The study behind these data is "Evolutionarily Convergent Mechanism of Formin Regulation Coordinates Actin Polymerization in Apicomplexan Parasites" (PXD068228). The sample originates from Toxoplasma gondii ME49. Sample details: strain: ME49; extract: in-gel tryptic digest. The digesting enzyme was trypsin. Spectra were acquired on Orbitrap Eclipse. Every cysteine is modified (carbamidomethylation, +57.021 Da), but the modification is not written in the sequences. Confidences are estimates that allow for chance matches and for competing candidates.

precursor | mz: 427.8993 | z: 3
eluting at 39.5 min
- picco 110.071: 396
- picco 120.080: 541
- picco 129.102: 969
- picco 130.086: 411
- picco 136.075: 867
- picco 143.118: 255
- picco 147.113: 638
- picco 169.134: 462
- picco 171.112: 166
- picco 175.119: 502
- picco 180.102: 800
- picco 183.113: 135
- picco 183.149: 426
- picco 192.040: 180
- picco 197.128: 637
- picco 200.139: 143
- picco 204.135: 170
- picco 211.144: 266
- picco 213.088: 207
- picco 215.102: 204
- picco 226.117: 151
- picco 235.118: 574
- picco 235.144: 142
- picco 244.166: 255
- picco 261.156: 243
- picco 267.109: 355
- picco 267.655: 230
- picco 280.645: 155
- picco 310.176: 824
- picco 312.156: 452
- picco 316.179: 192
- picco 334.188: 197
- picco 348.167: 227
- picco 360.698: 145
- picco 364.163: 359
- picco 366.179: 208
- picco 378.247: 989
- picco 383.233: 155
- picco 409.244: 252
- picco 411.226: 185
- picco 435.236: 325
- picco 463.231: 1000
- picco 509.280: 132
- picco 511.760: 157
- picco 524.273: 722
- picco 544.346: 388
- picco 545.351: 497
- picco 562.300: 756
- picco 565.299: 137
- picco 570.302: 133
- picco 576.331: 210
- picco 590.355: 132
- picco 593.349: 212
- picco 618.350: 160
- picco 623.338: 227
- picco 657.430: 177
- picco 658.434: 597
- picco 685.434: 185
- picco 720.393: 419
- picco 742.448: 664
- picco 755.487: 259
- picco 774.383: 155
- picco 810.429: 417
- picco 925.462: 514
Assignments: imm(H) at 110.071 | y1-H2O at 129.102 | y1-NH3 at 130.086 | imm(Y) at 136.075 | y1 at 147.113 | a2 at 169.134 | b2 at 197.128 | y2 at 310.176 | internal PVD at 312.156 | b3-H2O at 316.179 | b3 at 334.188 | internal HEV-H2O at 348.167 | y6 2+ at 360.698 | internal PHE at 364.163 | internal HEV at 366.179 | y3 at 409.244 | internal VPVD at 411.226 | a4 at 435.236 | b4 at 463.231 | y4 at 524.273 | b5 at 562.300 | y5 at 623.338 | y6 at 720.393
Top hit: VPHEVPVDVYK
Estimated confidence: 0.99
PTMs: none; Elemental formula: C60H92N14O17; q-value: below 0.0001; Protein: Alveolin domain containing intermediate filament IMC13 (ALV8, A0A125YG72); Precursor neutral mass: 1280.676 Da